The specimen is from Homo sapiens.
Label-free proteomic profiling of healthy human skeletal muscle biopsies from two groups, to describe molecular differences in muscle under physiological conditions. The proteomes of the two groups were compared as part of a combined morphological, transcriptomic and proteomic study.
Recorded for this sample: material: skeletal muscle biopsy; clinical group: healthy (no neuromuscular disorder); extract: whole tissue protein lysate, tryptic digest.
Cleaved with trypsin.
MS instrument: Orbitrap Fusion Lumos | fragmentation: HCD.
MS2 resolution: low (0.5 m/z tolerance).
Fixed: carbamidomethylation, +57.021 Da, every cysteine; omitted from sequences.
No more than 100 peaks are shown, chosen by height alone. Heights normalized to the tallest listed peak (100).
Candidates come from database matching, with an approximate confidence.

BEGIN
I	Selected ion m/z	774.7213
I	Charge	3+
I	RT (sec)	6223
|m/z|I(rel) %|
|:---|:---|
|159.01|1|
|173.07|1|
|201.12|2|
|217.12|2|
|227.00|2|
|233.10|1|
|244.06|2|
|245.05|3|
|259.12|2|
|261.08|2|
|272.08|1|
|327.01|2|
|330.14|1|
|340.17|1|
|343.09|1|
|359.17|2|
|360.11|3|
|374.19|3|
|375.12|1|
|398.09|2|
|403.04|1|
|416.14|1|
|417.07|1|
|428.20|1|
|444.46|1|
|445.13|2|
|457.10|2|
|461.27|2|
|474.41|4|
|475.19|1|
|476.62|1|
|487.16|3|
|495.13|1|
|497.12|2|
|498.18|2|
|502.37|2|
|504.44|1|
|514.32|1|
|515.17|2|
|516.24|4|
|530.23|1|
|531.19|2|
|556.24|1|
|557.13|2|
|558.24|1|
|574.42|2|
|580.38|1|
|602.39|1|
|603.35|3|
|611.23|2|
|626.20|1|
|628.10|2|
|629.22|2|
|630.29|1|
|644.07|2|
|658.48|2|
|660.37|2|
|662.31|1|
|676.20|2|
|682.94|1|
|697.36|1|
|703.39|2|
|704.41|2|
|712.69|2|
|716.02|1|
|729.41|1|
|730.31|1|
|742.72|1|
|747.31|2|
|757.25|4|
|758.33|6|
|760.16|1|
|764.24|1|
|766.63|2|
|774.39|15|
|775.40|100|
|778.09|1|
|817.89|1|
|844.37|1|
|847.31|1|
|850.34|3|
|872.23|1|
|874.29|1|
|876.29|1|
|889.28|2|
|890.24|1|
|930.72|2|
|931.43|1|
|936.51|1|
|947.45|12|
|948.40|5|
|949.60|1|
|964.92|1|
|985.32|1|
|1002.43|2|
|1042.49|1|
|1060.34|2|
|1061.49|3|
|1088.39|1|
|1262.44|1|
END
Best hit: LDCSGNLELMELPFELSNLK (0.98)
Modifications: only the fixed ones
Formula: C101H164N24O34S2
Precursor mass error: +5.9 ppm
Matched intensity: 16%
Cleavages seen: 10 of 19
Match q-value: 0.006
Source protein: Leucine-rich repeat-containing protein 2 (LRRC2, Q9BYS8)
Location: 195-214
Organism: Homo sapiens
Precursor neutral mass: 2321.142 Da
Stretches of unproven order: L1-E8, M10-E11, N18-L19
Peaks accounted for:
- 374.19: y3
- 461.27: y4
- 574.42: y5
- 703.39: y6
- 850.34: y7
- 947.45: y8
- 474.41: y8 2+
- 889.28: b8
- 1002.43: b9
- 1262.44: b11
- 931.43: b16 2+
- 1088.39: b19 2+
- 515.17: b5-H2O
- 629.22: b6-H2O
- 630.29: b6-H2O isotope
- 890.24: b8 isotope
- 948.40: y8 isotope